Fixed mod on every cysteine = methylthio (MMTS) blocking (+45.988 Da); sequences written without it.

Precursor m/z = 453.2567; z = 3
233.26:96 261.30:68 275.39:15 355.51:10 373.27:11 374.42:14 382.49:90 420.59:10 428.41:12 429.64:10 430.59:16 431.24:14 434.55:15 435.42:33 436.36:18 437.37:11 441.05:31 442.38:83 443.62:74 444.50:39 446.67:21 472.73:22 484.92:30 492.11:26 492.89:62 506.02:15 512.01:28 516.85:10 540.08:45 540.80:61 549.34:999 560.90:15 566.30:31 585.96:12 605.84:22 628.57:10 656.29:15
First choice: FIIDKNGQPVAR (confidence 0.90)
PTMs: none
Molecular formula: C61H100N18O17
Theoretical neutral mass: 1356.7514 Da
Species: Bemisia tabaci
Interpreted peaks:
a2 233.26
b2 261.30
y8(2+) 435.42
y4 442.38
y9(2+) 492.89
y10(2+) 549.34
y11(2+) 605.84

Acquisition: Source species: Bemisia tabaci. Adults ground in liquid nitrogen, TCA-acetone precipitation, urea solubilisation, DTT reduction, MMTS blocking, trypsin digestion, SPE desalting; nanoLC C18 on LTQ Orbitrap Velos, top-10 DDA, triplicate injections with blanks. Sample conditions: material: whole adult insects; medium: cotton seedlings. The protein sample was treated with trypsin for digestion. Acquired on LTQ Orbitrap Velos. Expect fragment mass errors of up to 0.5 m/z.